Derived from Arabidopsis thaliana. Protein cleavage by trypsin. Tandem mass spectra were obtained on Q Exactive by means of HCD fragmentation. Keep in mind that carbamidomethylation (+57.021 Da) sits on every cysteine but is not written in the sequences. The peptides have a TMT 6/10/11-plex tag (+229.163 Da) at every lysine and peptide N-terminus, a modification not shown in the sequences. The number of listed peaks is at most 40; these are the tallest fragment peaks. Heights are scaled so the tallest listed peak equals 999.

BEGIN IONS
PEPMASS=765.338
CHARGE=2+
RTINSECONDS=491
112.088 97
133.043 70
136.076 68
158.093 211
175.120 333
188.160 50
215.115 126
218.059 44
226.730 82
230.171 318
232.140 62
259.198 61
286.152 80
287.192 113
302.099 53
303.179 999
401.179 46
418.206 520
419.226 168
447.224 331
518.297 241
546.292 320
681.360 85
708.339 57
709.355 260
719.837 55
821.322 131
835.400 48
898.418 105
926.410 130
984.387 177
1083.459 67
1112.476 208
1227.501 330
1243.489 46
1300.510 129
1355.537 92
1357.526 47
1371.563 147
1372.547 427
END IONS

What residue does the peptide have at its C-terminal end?
The residue is arginine (R).

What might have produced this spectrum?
{"GCVYGCADDAGR": "90%"}

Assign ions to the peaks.
112.088 (imm. R-NH3), 133.043 (imm. C(cam)), 136.076 (imm. Y), 158.093 (y1-NH3), 175.120 (y1), 215.115 (y2-NH3), 218.059 (int(GC)), 230.171 (intact tag), 232.140 (y2), 259.198 (a1), 286.152 (y3-NH3), 287.192 (b1), 302.099 (int(ADD)), 303.179 (y3), 401.179 (y4-NH3), 418.206 (y4), 419.226 (a2), 447.224 (b2), 518.297 (a3), 546.292 (b3), 681.360 (a4), 709.355 (b4), 821.322 (y8), 898.418 (a6), 926.410 (b6), 984.387 (y9), 1083.459 (y10), 1112.476 (b8), 1227.501 (b9), 1243.489 (y11)